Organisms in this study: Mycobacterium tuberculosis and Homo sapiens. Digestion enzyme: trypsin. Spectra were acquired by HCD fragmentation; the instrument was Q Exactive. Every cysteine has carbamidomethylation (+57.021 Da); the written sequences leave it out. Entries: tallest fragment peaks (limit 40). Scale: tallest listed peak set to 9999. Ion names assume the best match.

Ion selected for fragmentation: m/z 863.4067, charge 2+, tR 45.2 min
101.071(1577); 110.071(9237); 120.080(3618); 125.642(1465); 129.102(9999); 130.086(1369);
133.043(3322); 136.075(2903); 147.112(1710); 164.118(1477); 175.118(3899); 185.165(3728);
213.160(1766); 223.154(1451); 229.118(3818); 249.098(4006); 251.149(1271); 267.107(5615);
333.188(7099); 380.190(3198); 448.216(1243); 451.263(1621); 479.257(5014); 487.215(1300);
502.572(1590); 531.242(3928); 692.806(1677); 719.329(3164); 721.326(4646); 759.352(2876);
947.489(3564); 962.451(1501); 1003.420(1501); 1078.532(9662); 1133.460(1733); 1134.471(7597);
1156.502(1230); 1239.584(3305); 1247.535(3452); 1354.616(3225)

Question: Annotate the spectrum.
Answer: y3 (333.19), y6 (721.33), y1 (175.12), y8 (947.49), Imm-C(cam) (133.04), y10 (1239.58), y11 (1354.62), Imm-Y (136.08), b4 (487.22), y4 (448.22)

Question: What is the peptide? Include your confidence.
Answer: NEKDYELLCLDGTR
Assignment confidence: very strong, 99%

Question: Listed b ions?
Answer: b4.

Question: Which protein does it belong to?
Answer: Serotransferrin (TF, P02787, Homo sapiens), residues 574 to 587.

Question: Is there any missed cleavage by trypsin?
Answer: Yes: after K3 (1 in all).

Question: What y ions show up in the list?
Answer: y1, y3, y4, y6, y8, y10 and y11.